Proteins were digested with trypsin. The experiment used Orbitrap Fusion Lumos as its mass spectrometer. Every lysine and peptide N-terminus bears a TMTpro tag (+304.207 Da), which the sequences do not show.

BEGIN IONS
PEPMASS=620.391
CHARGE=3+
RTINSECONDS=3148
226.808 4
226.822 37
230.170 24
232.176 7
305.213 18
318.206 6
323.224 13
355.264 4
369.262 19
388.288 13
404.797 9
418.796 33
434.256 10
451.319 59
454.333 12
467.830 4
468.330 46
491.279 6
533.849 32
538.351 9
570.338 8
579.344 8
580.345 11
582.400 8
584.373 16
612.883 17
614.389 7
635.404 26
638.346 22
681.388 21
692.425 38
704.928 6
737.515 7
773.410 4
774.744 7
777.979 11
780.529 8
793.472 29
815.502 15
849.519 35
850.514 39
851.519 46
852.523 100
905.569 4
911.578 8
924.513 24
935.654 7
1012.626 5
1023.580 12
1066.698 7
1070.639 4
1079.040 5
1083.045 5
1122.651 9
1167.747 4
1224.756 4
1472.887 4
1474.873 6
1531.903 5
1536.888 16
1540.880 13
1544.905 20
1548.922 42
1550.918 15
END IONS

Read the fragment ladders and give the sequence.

A neutral mass of 1858.151 Da follows from the precursor at m/z 620.391 with charge 3+.

From a start of water plus a proton (19.018), the y ions read from the C-terminal end:
y1 451.319: +432.301 = K(+304.21)
y2 538.351: +87.032 = S
y3 635.404: +97.053 = P
y4 692.425: +57.021 = G
y5 793.472: +101.047 = T
y6 924.513: +131.041 = M
y7 1023.580: +99.067 = V
y8 1122.651: +99.071 = V
Taking the last y ion from MH+ leaves 736.51 = K(+304.21) with the terminal +304.21

b ladder (N-terminus first), start = proton (1.007):
b1 737.515: +736.508 = K(+304.21) with the terminal +304.21
b3 935.654: +198.139 = perhaps V + V
b4 1066.698: +131.044 = M
b5 1167.747: +101.049 = T
b6 1224.756: +57.009 = G
From the last b ion up to MH+ less water: 616.39 = unidentified residues

We match the spectrum to KVVMTGPSK, calculated mass 1858.153 Da.

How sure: secure, 99%
What each peak is:
y1 +K 451.32
y2 +S 538.35
y3 +P 635.40
y3^2 318.21
y4 +G 692.43
y5 +T 793.47
y6 +M 924.51
y7 +V 1023.58
y8 +V 1122.65
b1 +K 737.52
b1^2 369.26
b2^2 +V 418.80
b3 +V 935.65
b3^2 468.33
b4 +M 1066.70
b4^2 533.85
b5 +T 1167.75
b5^2 584.37
b6 +G 1224.76
b6^2 612.88
b8^2 +PS 704.93
precursor-H2O^3 614.39
cleaved tag 305.21